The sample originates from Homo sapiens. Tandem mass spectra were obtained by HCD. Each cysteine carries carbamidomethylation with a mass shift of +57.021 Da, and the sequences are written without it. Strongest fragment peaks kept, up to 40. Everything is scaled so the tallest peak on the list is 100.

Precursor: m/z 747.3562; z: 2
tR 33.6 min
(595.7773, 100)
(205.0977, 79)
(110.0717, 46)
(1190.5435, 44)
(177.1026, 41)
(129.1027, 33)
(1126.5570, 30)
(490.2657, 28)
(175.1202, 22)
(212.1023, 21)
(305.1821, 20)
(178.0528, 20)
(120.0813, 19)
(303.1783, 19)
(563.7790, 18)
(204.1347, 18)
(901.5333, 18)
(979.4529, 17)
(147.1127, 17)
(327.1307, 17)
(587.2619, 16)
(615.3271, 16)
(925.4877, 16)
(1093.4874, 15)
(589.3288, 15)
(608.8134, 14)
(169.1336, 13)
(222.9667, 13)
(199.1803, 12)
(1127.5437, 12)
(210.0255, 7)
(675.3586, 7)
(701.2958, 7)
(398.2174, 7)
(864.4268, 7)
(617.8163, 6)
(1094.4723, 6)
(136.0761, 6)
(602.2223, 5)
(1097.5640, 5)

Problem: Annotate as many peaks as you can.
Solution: {"147.1127": "y1 +K", "204.1347": "y2 +G", "305.1821": "y3 +T", "490.2657": "y5 +GQ", "589.3288": "y6 +V", "864.4268": "y8 +M[Oxidation]Q", "979.4529": "y9 +D", "1093.4874": "y10 +N", "1190.5435": "y11 +P", "595.7773": "y11++", "205.0977": "b2 +GF", "129.1027": "y1-H2O", "1126.5570": "y11-CH4SO", "563.7790": "y11-CH4SO++", "587.2619": "y11-NH3++", "177.1026": "a2", "212.1023": "int PN", "327.1307": "int PND", "602.2223": "int PNDM[Oxidation]Q", "701.2958": "int PNDM[Oxidation]QV", "120.0813": "imm(F)"}

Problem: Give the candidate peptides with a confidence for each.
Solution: GFVPNDM[Oxidation]QVGQTGK (firm)

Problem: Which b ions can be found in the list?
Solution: b2.

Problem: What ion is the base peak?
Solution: You are looking at y11++ at m/z 595.7773, which corresponds to the last 11 residues (PNDMQVGQTGK), charge 2+.

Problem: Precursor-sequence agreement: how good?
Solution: The calculated m/z comes out at 747.3563, for an error of -0.1 ppm.

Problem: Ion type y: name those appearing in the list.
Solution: y1, y2, y3, y5, y6, y8, y9, y10 and y11.